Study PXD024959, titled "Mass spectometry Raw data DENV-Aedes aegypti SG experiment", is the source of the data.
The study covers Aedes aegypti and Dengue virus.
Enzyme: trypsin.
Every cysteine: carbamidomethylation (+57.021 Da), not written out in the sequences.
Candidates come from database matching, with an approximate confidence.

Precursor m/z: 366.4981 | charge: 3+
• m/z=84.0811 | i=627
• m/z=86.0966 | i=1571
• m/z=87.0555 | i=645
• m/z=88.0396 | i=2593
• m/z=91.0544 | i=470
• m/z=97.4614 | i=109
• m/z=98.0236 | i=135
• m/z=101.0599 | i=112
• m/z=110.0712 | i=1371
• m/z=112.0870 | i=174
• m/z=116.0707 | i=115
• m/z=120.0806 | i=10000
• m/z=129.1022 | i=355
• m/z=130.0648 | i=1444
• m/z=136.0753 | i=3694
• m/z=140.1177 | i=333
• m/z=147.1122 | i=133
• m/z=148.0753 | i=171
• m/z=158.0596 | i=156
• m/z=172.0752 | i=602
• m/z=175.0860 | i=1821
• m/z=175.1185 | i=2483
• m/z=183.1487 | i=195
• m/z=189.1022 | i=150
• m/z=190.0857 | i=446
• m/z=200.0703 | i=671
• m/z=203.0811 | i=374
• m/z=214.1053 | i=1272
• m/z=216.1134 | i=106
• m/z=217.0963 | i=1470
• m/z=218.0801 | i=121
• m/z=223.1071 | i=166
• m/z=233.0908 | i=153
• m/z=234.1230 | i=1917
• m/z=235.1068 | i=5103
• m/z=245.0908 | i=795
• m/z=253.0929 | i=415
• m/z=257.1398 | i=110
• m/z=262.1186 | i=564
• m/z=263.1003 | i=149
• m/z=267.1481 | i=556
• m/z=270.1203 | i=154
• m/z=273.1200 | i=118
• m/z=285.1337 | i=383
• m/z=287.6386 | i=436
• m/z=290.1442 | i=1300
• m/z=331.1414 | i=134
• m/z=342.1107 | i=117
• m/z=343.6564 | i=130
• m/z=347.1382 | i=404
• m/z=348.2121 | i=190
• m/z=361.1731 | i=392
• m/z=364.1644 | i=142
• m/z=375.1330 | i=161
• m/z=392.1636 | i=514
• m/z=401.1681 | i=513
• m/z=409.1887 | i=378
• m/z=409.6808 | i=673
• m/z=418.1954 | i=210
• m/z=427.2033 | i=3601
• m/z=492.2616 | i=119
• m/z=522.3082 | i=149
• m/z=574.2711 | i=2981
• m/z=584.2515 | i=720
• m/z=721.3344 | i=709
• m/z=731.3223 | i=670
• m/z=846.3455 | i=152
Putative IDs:
1. DFNFFHDR, probability 99%
PTMs: none | Cleavages seen: 6 of 7 | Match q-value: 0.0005 | Residues whose order the peaks leave open: D1-F2
What each peak is: 87.0555 N immonium, 88.0396 a1, 110.0712 H immonium, 112.0870 R-NH3 immonium, 120.0806 F immonium, 175.1185 y1, 214.1053 y3 2+, 234.1230 int FN-CO, 235.1068 a2, 245.0908 b2-H2O, 253.0929 int HD, 257.1398 int FH-CO, 262.1186 int FN, 263.1003 b2, 273.1200 y2-NH3, 285.1337 int FH, 287.6386 y4 2+, 290.1442 y2, 361.1731 y5 2+, 409.1887 y3-H2O, 409.6808 y6-NH3 2+, 418.1954 y6 2+, 427.2033 y3, 574.2711 y4, 721.3344 y5